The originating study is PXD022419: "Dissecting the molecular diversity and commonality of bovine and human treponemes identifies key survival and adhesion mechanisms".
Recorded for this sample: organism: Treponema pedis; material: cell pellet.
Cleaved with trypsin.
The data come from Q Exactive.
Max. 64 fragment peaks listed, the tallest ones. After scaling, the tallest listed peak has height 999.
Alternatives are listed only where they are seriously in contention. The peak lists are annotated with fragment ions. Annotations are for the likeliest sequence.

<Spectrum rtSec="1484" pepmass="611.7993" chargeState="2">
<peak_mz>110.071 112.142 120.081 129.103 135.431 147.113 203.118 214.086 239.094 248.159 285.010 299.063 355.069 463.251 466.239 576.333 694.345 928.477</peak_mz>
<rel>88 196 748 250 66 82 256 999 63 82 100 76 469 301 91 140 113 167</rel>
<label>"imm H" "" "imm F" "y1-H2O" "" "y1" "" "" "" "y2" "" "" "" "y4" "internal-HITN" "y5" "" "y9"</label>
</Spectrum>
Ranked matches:
- FM[+15.9949]TGGHITNTK: 0.99
Chemical formula: C52H83N15O17S; Error: +2.3 ppm; Bonds covered: 5 of 10; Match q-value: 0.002; Measured neutral mass: 1221.584 Da; Stretches of unproven order: F1-M2, T3-H6, T8-N9